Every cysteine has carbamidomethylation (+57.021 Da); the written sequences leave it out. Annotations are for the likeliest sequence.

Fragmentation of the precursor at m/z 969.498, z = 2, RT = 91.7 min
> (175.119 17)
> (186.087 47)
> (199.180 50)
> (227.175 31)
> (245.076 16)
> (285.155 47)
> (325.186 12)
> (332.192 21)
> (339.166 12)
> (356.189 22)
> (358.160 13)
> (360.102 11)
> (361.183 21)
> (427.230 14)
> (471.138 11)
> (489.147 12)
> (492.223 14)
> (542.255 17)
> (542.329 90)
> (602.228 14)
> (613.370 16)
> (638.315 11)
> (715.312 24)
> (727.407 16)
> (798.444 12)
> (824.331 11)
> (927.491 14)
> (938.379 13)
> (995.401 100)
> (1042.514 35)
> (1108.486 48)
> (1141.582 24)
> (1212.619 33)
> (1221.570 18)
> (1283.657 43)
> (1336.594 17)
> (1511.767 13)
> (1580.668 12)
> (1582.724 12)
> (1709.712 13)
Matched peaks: 332.192: y3 | 542.329: y5 | 613.370: y6 | 727.407: y7 | 798.444: y8 | 927.491: y9 | 1042.514: y10 | 1141.582: y11 | 1212.619: y12 | 1283.657: y13 | 1511.767: y15 | 186.087: b2 | 285.155: b3 | 356.189: b4 | 427.230: b5 | 542.255: b6 | 339.166: b4-NH3 | 638.315: b7-NH3 | 245.076: int(DE) | 325.186: int(PIN)
Rank 1: ANVAADIAAVDEANAPINAK (confidence 0.99)
Chemical formula: C82H136N24O30 | Explained intensity: 53% | Backbone bonds with an ion: 15 of 19 | Source protein: Cbb3-type cytochrome c oxidase subunit (ccoP-1, Q5LMP0) | Protein positions: 70-89 | Organism: Ruegeria pomeroyi
Looks chimeric with: IIEDEDLLGNCTAMGER (2+), giving 175.119: y1 | 227.175: b2 | 361.183: y3 | 492.223: y4 | 715.312: b6 | 938.379: y8 | 995.401: y9 | 1108.486: y10 | 1221.570: y11 | 1336.594: y12 | 1580.668: y14 | 1709.712: y15

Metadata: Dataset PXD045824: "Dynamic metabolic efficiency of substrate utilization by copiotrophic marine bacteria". The study's record names Alteromonas macleodii and Ruegeria pomeroyi DSS-3. Sample conditions: strain: DSS-3; material: cells; medium: acetate. The peptides come from proteins digested with trypsin. The experiment used Orbitrap Fusion as its mass spectrometer.